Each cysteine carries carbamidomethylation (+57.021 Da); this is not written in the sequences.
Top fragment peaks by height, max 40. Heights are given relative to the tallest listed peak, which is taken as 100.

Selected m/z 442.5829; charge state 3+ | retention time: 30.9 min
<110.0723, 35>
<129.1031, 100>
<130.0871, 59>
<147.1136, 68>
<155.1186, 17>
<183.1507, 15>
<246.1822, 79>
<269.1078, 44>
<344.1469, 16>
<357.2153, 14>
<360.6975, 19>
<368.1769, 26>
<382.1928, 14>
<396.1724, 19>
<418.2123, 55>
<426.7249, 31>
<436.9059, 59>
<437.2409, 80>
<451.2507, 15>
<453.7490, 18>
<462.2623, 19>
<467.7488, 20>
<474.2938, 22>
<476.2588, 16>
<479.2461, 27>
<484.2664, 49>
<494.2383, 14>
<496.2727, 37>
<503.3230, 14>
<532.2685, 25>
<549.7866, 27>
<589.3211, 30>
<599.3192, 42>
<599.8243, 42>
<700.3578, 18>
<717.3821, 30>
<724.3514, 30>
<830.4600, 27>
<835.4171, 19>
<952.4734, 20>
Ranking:
1. KVMHLQDVEVK, 0.99
Precursor mass error: +7.2 ppm; Matched intensity: 87%; Backbone bonds with an ion: 10 of 10; Protein's organism: Homo sapiens
Labelled peaks:
y1 147.1136
y2 246.1822
y4 474.2938
y5 589.3211
y6 717.3821
y7 830.4600
y8++ 484.2664
y9++ 549.7866
y10++ 599.3192
b4 496.2727
b7++ 426.7249
b8++ 476.2588
y1-H2O 129.1031
y1-NH3 130.0871
y3-H2O 357.2153
y6-NH3 700.3578
b4-NH3 479.2461
b6-NH3++ 360.6975
b7-NH3 835.4171
b7-NH3++ 418.2123
b8-NH3++ 467.7488
b9-NH3++ 532.2685
p-NH3+++ 436.9059
internal MH 269.1078
internal DVE 344.1469
internal VMH 368.1769
internal MHL 382.1928
internal HLQD 494.2383
Imm-H 110.0723
p-NH3+++ M+1 437.2409
y10++ M+1 599.8243

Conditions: Sample from Homo sapiens. The sample was digested using trypsin. These are HCD spectra.